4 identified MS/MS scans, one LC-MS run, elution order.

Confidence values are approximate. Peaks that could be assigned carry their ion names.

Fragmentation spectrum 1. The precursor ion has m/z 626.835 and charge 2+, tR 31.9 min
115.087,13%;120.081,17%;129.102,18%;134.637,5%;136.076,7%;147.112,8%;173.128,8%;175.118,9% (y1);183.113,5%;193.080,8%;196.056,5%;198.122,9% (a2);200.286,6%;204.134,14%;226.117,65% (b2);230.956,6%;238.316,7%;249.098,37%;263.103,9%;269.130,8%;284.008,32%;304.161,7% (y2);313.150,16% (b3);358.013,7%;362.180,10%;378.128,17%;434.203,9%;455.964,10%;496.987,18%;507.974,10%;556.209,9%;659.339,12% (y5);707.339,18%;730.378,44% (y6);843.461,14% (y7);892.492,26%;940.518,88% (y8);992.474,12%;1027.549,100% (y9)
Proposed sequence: PQSPLAQVQER - firm
PTMs: none | Formula: C53H89N17O18 | Calculated mass: 1251.6571 Da | Explained intensity: 50%

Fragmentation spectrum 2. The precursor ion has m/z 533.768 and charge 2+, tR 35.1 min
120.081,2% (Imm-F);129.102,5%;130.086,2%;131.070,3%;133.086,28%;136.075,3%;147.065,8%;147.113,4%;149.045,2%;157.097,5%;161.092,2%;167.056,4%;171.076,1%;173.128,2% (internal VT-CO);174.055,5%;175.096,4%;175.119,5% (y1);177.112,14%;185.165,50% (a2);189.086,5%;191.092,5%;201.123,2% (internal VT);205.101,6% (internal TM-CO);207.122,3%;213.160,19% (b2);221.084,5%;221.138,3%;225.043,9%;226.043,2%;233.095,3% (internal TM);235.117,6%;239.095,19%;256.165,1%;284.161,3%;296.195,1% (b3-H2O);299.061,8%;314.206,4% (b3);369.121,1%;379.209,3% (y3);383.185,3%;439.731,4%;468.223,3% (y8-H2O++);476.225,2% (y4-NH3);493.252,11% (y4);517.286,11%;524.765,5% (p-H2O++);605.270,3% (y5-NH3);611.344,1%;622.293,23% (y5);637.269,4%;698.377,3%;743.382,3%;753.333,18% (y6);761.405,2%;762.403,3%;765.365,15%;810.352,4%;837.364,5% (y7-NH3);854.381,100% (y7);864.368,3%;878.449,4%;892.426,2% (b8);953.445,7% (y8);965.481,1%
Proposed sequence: LVTMENGFR - good
PTMs: none | Formula: C46H75N13O14S | Calculated mass: 1065.5277 Da | Explained intensity: 55%

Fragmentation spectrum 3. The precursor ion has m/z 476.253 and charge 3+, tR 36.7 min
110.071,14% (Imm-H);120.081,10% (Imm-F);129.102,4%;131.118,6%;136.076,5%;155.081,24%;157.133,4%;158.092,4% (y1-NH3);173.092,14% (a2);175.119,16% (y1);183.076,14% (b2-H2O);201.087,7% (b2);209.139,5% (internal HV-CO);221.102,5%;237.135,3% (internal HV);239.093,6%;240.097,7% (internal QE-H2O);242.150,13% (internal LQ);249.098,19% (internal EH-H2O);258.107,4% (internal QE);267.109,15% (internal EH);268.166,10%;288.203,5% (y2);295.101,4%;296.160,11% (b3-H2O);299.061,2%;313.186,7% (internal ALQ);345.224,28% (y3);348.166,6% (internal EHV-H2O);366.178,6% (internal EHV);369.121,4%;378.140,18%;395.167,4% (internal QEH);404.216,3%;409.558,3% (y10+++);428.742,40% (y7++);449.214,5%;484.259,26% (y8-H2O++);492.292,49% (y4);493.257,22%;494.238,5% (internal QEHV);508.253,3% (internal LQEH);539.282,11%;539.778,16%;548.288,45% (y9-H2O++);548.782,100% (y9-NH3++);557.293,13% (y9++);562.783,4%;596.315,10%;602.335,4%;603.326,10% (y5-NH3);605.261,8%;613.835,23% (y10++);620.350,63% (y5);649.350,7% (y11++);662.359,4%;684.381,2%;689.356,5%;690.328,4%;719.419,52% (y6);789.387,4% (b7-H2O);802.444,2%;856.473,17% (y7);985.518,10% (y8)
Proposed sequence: EALQEHVQFGIR - firm
PTMs: none | Formula: C63H99N19O19 | Calculated mass: 1425.7365 Da | Explained intensity: 78%

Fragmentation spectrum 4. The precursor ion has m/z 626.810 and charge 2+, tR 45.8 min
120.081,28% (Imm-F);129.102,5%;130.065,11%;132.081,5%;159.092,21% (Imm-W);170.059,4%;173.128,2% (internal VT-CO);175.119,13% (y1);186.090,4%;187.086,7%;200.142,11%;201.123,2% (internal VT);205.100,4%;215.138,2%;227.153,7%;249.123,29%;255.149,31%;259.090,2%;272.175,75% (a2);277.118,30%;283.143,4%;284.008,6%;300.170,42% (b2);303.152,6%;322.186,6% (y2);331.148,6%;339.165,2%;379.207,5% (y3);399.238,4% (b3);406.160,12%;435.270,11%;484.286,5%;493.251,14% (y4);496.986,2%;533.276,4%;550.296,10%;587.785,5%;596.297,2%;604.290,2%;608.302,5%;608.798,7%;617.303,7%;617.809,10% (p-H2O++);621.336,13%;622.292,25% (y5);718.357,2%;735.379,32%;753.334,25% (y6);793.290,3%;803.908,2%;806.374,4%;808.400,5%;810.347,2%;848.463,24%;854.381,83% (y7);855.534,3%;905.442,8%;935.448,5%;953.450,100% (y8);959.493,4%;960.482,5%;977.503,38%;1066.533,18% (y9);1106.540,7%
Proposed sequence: WLVTMENGFR - firm
PTMs: none | Formula: C57H85N15O15S | Calculated mass: 1251.6070 Da | Explained intensity: 54%

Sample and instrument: The sample was obtained from Homo sapiens. Note that fragmentation was by HCD.